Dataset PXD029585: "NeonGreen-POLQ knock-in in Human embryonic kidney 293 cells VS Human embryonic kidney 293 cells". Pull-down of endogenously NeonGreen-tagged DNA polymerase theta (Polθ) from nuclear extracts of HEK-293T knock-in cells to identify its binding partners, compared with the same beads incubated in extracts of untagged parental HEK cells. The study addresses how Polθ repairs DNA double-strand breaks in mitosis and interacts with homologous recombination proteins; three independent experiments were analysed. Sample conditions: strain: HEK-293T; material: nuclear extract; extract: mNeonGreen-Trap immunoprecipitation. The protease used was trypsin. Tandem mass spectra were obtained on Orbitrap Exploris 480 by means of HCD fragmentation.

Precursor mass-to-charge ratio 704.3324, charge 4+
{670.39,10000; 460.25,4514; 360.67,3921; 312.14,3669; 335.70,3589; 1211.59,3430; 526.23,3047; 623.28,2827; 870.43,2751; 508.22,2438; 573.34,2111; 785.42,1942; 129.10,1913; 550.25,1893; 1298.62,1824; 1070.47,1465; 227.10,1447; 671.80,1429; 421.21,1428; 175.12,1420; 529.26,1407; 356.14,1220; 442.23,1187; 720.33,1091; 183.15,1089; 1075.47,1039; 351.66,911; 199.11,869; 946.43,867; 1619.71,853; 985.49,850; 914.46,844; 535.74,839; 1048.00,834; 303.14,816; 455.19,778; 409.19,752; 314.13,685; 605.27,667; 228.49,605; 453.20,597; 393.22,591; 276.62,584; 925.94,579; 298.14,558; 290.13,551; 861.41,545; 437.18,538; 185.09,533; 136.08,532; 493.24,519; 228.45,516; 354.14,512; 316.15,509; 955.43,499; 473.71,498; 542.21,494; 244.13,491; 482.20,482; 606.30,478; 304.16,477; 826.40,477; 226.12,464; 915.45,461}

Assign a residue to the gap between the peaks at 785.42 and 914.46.
The observed gap, 129.04, agrees with the residue mass of glutamate (E), 129.04.

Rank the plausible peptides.
SEHTAPPPEEPTDKSPEAEDPLGVER
Estimated probability: 99%

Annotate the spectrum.
y(1) = 175.12, int. SP = 185.09, int. PT = 199.11, int. PE = 227.10, int. DK = 244.13, b(6)-H2O^2+ = 303.14, y(2) = 304.16, b(6)^2+ = 312.14, int. PTD = 314.13, y(6)^2+ = 335.70, b(7)-H2O^2+ = 351.66, b(3) = 354.14, int. PEE = 356.14, b(7)^2+ = 360.67, y(7)^2+ = 393.22, b(8)^2+ = 409.19, int. PPPE = 421.21, b(4)-H2O = 437.18, int. PTDK = 442.23, int. PPEE = 453.20, b(4) = 455.19, y(4) = 460.25, b(9)^2+ = 473.71, b(5)-H2O = 508.22, b(5) = 526.23, int. PTDKS = 529.26, int. PEAED = 542.21, int. PPPEE = 550.25, y(5) = 573.34, b(6)-H2O = 605.27, y(11)^2+ = 606.30, b(6) = 623.28, y(6) = 670.39, b(7) = 720.33, y(7) = 785.42, y(16)^2+ = 870.43, y(8) = 914.46, y(17)-H2O^2+ = 925.94, b(9) = 946.43, y(9) = 985.49, y(19)^2+ = 1048.00, b(10) = 1075.47, y(11) = 1211.59, y(12) = 1298.62

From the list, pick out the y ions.
y1, y2, y4, y5, y6, y7, y8, y9, y11, y12, y16 and y19.

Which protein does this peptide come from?
Zinc finger protein 512B (ZNF512B, Q96KM6), residues 651 to 676.

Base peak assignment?
m/z 670.39 represents y(6), namely the last 6 residues (PLGVER), charge 1+.